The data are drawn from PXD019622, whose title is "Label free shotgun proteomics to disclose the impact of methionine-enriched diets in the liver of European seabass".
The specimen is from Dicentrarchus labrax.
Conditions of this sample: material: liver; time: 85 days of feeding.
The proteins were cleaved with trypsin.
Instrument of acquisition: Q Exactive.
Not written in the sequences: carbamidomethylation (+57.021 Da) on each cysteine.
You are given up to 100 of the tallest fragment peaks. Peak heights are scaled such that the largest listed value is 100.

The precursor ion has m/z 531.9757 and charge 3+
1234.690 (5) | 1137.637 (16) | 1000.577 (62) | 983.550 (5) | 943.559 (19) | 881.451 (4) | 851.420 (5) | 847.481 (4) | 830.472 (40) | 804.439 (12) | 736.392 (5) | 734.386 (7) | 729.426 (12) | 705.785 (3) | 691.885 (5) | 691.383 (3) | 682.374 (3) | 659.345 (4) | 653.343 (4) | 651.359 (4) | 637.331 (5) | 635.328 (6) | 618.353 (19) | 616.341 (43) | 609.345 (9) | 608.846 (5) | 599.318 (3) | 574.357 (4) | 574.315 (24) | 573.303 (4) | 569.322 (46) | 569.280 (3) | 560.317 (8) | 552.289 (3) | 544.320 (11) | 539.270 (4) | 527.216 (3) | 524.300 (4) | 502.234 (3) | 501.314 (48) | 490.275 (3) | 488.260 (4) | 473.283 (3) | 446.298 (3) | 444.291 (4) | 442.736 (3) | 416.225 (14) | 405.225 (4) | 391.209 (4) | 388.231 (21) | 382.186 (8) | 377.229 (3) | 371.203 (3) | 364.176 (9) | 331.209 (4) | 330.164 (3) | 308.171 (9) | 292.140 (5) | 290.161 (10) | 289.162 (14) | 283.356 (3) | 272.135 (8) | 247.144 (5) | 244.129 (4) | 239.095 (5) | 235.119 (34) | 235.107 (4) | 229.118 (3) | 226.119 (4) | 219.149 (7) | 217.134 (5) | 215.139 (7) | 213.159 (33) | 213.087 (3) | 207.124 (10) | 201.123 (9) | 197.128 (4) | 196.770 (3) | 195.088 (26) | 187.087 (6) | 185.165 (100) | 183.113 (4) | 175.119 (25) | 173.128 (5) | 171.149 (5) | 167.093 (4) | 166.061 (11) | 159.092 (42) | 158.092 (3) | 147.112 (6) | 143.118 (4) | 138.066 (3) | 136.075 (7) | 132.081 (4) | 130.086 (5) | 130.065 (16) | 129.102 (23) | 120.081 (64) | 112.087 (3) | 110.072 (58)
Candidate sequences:
- IVFPHGITLDLVNR - 0.99
Mods: none; Formula: C74H120N20O19; Theoretical neutral mass: 1592.9039 Da; Mass error: +0.9 ppm; Matched intensity: 68%; Bond coverage: 12 of 13; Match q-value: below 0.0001; Protein's organism: Dicentrarchus labrax
What each peak is: immonium H at 110.07, immonium R-NH3 at 112.09, immonium F at 120.08, y1-NH3 at 158.09, int HG-CO at 167.09, y1 at 175.12, a2 at 185.17, int HG at 195.09, int IT-H2O at 197.13, int LD-CO at 201.12, int PH-CO at 207.12, b2 at 213.16, int IT at 215.14, int VF-CO at 219.15, int LD at 229.12, int PH at 235.12, int VF at 247.14, y2-NH3 at 272.14, y2 at 289.16, int PHG at 292.14, int HGI at 308.17, int TLD at 330.16, y3-NH3 at 371.20, int FPH at 382.19, y3 at 388.23, int PHGI at 405.23, y4 at 501.31, y10-H2O++ at 560.32, y10++ at 569.32, y5-NH3 at 599.32, y11-H2O++ at 608.85, y5 at 616.34, b6 at 651.36, y12-H2O++ at 682.37, y12++ at 691.38, y12++ 13C at 691.89, y6 at 729.43, y7 at 830.47, b8-H2O at 847.48, y8 at 943.56, y9-NH3 at 983.55, y9 at 1000.58, y10 at 1137.64, y11 at 1234.69